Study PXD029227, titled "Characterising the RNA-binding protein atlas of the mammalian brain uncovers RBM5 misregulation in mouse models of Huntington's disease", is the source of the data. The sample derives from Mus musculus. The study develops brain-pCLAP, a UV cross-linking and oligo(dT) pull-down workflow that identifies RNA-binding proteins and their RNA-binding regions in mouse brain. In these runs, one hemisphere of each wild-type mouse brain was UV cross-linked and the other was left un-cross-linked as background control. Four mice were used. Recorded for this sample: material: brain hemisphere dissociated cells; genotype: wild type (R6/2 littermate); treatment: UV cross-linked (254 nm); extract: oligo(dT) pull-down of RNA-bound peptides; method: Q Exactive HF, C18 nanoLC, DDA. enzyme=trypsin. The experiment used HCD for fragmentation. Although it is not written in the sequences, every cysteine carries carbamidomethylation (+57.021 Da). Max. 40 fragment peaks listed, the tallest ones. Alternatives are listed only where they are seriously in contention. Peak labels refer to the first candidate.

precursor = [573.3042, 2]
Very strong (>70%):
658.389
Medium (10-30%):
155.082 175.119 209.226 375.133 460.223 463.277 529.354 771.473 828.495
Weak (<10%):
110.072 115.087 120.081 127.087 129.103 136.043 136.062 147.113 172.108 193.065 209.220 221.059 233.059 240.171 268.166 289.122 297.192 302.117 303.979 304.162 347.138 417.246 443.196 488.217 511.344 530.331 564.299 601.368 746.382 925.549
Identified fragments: 658.389 = y6 | 375.133 = b4 | 460.223 = a5 | 828.495 = y8 | 771.473 = y7 | 175.119 = y1 | 463.277 = y9++ | 155.082 = internal GP | 347.138 = a4 | 601.368 = y5 | 221.059 = b2 | 488.217 = b5 | 417.246 = y3 | 925.549 = y9 | 530.331 = y4 | 193.065 = a2 | 564.299 = precursor-H2O++ | 268.166 = internal PGI | 304.162 = y2 | 127.087 = internal GP-CO | 136.043 = a1
Peptide matches:
- M[Dioxidation]GPGIGAILER, probability 85%
Theoretical neutral mass: 1144.5910 Da
Precursor mass error: +2.4 ppm
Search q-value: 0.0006